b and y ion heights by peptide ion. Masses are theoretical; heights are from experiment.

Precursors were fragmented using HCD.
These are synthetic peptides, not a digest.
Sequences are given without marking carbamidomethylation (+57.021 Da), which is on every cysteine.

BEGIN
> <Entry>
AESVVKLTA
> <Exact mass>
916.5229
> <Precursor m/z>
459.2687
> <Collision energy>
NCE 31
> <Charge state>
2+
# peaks
1. 828.483 4 (b_8)
2. 727.435 10 (b_7)
3. 717.451 37 (y_7)
4. 630.419 12 (y_6)
5. 531.350 62 (y_5)
6. 486.256 2 (b_5)
7. 432.282 54 (y_4)
8. 387.187 4 (b_4)
9. 304.187 6 (y_3)
10. 288.119 21 (b_3)
11. 201.087 100 (b_2)
12. 191.103 21 (y_2)
END

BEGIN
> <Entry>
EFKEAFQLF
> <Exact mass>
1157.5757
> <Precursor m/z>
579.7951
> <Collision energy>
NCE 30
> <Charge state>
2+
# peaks
1. 993.504 5 (b_8)
2. 882.472 8 (y_7)
3. 880.420 27 (b_7)
4. 752.361 16 (b_6)
5. 605.293 14 (b_5)
6. 534.256 7 (b_4)
7. 497.256 2 (b_8^2+)
8. 440.714 4 (b_7^2+)
9. 407.229 2 (y_3)
10. 405.213 2 (b_3)
11. 279.170 52 (y_2)
12. 277.118 6 (b_2)
13. 166.086 100 (y_1)
END

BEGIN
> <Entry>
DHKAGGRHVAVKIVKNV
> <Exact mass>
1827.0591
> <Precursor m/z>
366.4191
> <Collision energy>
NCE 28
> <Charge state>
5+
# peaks
1. 734.928 5 (b_14^2+)
2. 700.472 5 (y_6)
3. 685.394 7 (b_13^2+)
4. 628.852 10 (b_12^2+)
5. 572.377 10 (y_5)
6. 564.805 53 (b_11^2+)
7. 532.986 12 (b_15^3+)
8. 515.271 100 (b_10^2+)
9. 483.300 5 (y_14^3+)
10. 479.752 17 (b_9^2+)
11. 459.621 10 (y_13^3+)
12. 459.293 51 (y_4)
13. 457.265 6 (b_13^3+)
14. 435.792 7 (y_8^2+)
15. 430.218 27 (b_8^2+)
16. 419.571 13 (b_12^3+)
17. 381.188 10 (b_3)
18. 376.872 8 (b_11^3+)
19. 361.688 4 (b_7^2+)
20. 360.224 47 (y_3)
21. 343.849 36 (b_10^3+)
22. 320.170 9 (b_9^3+)
23. 287.148 6 (b_8^3+)
24. 286.692 12 (y_5^2+)
25. 253.093 60 (b_2)
26. 232.129 14 (y_2)
27. 230.150 4 (y_4^2+)
28. 118.086 18 (y_1)
END

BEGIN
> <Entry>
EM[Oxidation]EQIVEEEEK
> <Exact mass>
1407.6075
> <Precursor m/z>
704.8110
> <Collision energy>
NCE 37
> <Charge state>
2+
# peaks
1. 1132.537 12 (y_9)
2. 1003.494 8 (y_8)
3. 875.436 41 (y_7)
4. 762.352 100 (y_6)
5. 746.339 2 (b_6)
6. 663.283 83 (y_5)
7. 647.271 5 (b_5)
8. 534.241 59 (y_4)
9. 405.198 45 (y_3)
10. 277.085 45 (b_2)
11. 276.155 59 (y_2)
12. 147.113 45 (y_1)
END

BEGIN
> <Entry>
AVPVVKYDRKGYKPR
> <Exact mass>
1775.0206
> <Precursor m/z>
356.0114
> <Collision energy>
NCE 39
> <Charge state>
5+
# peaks
1. 754.938 1 (y_12^2+)
2. 748.446 24 (y_6)
3. 705.404 21 (y_11^2+)
4. 655.870 58 (y_10^2+)
5. 620.352 27 (y_5)
6. 591.823 79 (y_9^2+)
7. 510.291 19 (y_8^2+)
8. 452.777 53 (y_7^2+)
9. 437.582 2 (y_10^3+)
10. 400.267 13 (y_3)
11. 394.884 2 (y_9^3+)
12. 374.727 5 (y_6^2+)
13. 302.187 1 (y_7^3+)
14. 272.172 86 (y_2)
15. 175.119 100 (y_1)
16. 171.113 19 (b_2)
17. 136.589 5 (y_2^2+)
END

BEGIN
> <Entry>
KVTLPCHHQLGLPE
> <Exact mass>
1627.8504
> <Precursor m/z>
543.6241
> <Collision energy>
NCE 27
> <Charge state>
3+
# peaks
1. 750.885 14 (y_13^2+)
2. 692.880 93 (b_12^2+)
3. 636.338 36 (b_11^2+)
4. 607.827 7 (b_10^2+)
5. 551.285 6 (b_9^2+)
6. 487.255 1 (b_8^2+)
7. 442.302 3 (b_4)
8. 245.113 100 (y_2)
9. 228.171 1 (b_2)
10. 148.060 3 (y_1)
END

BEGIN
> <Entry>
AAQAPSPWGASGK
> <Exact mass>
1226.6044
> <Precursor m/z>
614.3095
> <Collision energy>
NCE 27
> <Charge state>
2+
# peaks
1. 1085.537 1 (y_11)
2. 957.479 24 (y_10)
3. 886.442 100 (y_9)
4. 789.389 5 (y_8)
5. 702.357 13 (y_7)
6. 605.304 2 (y_6)
7. 543.272 3 (y_11^2+)
8. 526.262 1 (b_6)
9. 479.243 3 (y_10^2+)
10. 443.725 10 (y_9^2+)
11. 419.225 5 (y_5)
12. 362.203 1 (y_4)
13. 351.682 2 (y_7^2+)
14. 342.177 29 (b_4)
15. 291.166 4 (y_3)
16. 271.140 54 (b_3)
17. 204.134 1 (y_2)
18. 143.081 8 (b_2)
END

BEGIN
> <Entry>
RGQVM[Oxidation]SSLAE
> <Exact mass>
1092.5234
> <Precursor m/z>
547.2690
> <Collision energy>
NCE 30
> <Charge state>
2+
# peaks
1. 946.477 45 (b_9)
2. 875.440 100 (b_8)
3. 762.356 54 (b_7)
4. 675.324 11 (b_6)
5. 588.292 19 (b_5)
6. 473.742 5 (b_9^2+)
7. 441.257 12 (b_4)
8. 381.682 12 (b_7^2+)
9. 342.188 4 (b_3)
10. 338.166 7 (b_6^2+)
11. 332.182 4 (y_3)
12. 294.650 35 (b_5^2+)
13. 219.098 86 (y_2)
14. 148.060 70 (y_1)
END

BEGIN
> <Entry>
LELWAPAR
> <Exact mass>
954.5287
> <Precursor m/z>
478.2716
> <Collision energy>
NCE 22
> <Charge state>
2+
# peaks
1. 842.452 12 (y_7)
2. 713.409 96 (y_6)
3. 613.334 6 (b_5)
4. 600.325 86 (y_5)
5. 542.297 9 (b_4)
6. 421.730 2 (y_7^2+)
7. 414.246 62 (y_4)
8. 357.208 48 (y_6^2+)
9. 356.218 31 (b_3)
10. 343.209 26 (y_3)
11. 300.666 3 (y_5^2+)
12. 243.134 100 (b_2)
13. 175.119 1 (y_1)
END

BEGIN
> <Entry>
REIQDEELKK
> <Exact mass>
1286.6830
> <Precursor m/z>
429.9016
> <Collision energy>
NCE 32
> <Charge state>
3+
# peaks
1. 900.406 9 (b_7)
2. 771.363 12 (b_6)
3. 761.404 31 (y_6)
4. 646.377 16 (y_5)
5. 642.321 50 (b_5)
6. 527.294 27 (b_4)
7. 517.334 26 (y_4)
8. 399.235 100 (b_3)
9. 388.292 23 (y_3)
10. 323.692 4 (y_5^2+)
11. 286.151 82 (b_2)
12. 275.208 33 (y_2)
13. 194.650 6 (y_3^2+)
14. 147.113 22 (y_1)
END